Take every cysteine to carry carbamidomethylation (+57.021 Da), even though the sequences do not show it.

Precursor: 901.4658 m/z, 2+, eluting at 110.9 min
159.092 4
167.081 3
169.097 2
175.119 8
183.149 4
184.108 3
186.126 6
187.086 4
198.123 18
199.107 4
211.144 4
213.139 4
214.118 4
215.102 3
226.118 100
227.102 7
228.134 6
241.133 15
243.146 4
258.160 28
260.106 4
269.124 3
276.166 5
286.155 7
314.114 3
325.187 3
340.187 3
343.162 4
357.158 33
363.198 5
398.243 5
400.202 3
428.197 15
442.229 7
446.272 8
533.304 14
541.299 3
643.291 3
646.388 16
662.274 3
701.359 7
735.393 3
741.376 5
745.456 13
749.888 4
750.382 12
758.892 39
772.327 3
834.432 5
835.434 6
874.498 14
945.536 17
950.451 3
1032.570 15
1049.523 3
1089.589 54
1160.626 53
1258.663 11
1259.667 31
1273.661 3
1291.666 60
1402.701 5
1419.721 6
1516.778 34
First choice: WVPQMAGSAEVLSGITR (firm, 99%)
Molecular formula: C79H128N22O24S
Calculated monoisotopic mass: 1800.9193 Da
Precursor mass error: -1.2 ppm
Backbone bonds with an ion: 14 of 16
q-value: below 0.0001
Source protein: hydroxymethylglutaryl-CoA lyase (mvaB, Q5LPR1)
Position in protein: 53-69
Taxon: Ruegeria pomeroyi
Order taken from the database: W1-V2, G14-I15
Peak assignments: 226.118 internal-PQ, 1291.666 y13, 1089.589 y11, 1160.626 y12, 758.892 y15++, 1516.778 y15, 357.158 internal-PQM, 258.160 a2, 198.123 internal-PQ-CO, 945.536 y9, 646.388 y6, 428.197 internal-PQMA, 1032.570 y10, 533.304 y5, 874.498 y8, 745.456 y7, 750.382 y15-NH3++, 175.119 y1, 446.272 y4, 286.155 b2, 701.359 y14-H2O++, 1419.721 y14, 1402.701 y14-NH3, 276.166 y2, 159.092 imm W, 749.888 y15-H2O++, 260.106 internal-QM, 1273.661 y13-H2O, 325.187 internal-VPQ
Another precursor seems to contribute: VDINVPIVDGVVTDSTR [z=2] - 215.102 b2, 363.198 y3, 442.229 b4, 541.299 b5, 834.432 y8, 1258.663 y12

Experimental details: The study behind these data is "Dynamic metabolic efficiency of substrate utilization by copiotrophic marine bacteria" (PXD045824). Species listed for the study: Alteromonas macleodii and Ruegeria pomeroyi DSS-3. Proteins were proteolysed with trypsin. Mass spectrometer used: Orbitrap Fusion.